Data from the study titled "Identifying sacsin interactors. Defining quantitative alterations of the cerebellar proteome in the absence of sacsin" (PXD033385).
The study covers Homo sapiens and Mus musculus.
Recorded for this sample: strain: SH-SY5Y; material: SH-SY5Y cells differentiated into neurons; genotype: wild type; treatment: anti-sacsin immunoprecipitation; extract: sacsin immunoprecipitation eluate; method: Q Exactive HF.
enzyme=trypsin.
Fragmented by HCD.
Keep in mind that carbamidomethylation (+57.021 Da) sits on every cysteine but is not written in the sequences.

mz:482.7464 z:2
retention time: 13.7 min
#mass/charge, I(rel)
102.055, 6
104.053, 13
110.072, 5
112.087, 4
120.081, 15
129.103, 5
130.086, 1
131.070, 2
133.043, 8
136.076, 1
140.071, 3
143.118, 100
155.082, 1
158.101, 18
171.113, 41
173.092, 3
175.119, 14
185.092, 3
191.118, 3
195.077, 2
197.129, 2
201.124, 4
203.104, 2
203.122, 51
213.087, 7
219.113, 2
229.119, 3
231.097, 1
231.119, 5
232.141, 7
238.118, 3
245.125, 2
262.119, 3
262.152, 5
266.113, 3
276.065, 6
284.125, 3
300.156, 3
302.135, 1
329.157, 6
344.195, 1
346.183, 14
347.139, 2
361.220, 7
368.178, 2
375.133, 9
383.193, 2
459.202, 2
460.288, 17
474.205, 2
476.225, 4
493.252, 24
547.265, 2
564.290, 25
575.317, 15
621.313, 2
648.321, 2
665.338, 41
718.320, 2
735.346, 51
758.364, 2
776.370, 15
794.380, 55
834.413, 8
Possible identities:
1. AVETAFNGR	0.99
Molecular formula: C41H65N13O14; Explained intensity: 61%; Taxon: Homo sapiens; Observed mass: 963.478 Da; Residues whose order the peaks leave open: A1-V2
Fragment annotation:
| m/z | ion |
|---|---|
| 102.055 | immonium E |
| 112.087 | immonium R-NH3 |
| 120.081 | immonium F |
| 143.118 | a2 |
| 155.082 | internal-TA-H2O |
| 171.113 | b2 |
| 173.092 | internal-TA |
| 175.119 | y1 |
| 191.118 | internal-AF-CO |
| 201.124 | internal-VE-CO |
| 203.104 | internal-ET-CO |
| 213.087 | internal-ET-H2O |
| 219.113 | internal-AF |
| 229.119 | internal-VE |
| 231.097 | internal-ET |
| 232.141 | y2 |
| 262.119 | internal-FN |
| 284.125 | internal-ETA-H2O |
| 300.156 | b3 |
| 302.135 | internal-ETA |
| 329.157 | y3-NH3 |
| 346.183 | y3 |
| 383.193 | b4-H2O |
| 476.225 | y4-NH3 |
| 493.252 | y4 |
| 547.265 | y5-NH3 |
| 564.290 | y5 |
| 665.338 | y6 |
| 776.370 | y7-H2O |
| 794.380 | y7 |
Likely also present: MVCDVVSR [z=2] - b2 231.119, y2 262.152, y3 361.220, y4 460.288, y5 575.317, y6 735.346, y7 834.413